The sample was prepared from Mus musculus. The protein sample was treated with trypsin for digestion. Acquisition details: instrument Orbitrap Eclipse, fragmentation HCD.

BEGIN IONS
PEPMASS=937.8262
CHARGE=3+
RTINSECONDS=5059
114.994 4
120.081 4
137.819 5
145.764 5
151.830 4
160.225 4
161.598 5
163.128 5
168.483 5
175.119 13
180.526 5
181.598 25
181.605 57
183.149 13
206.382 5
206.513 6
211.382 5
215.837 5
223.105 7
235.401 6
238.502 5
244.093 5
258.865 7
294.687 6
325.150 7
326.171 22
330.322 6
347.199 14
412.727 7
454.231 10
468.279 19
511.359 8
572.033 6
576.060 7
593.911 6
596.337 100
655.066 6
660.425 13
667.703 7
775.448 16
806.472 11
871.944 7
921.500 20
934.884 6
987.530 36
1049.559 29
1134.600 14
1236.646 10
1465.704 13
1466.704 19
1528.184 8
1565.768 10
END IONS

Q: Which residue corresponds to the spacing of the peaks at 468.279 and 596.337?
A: Delta = 128.058; match: glutamine (Q) (residue mass 128.059).

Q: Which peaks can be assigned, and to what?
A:
  175.119 y1 +R
  775.448 y6
  987.530 y8 +PD
  1134.600 y9 +F
  1465.704 y12 +DDT
  468.279 b1 +(+304.21)-Y
  596.337 b2 +Q
  806.472 b4 +PL
  921.500 b5 +D
  1049.559 b6 +Q
  244.093 internal DQ
  326.171 internal PLD
  454.231 internal QPLD
  120.081 Imm-F
  1466.704 y12 isotope

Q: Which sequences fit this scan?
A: (+304.21)-YQPLDQVVVDDTFPDC(+57.02)TLLLR
Match confidence: 99%

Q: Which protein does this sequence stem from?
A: Ribonuclease H2 subunit B (Rnaseh2b, Q80ZV0), residues 110 to 130.

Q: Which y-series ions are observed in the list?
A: y1, y6, y8, y9 and y12.

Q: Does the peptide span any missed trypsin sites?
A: No missed cleavages.

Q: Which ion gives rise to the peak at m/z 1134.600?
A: Peak m/z 1134.600 -> y9: the last 9 residues (FPDCTLLLR), charge 1+.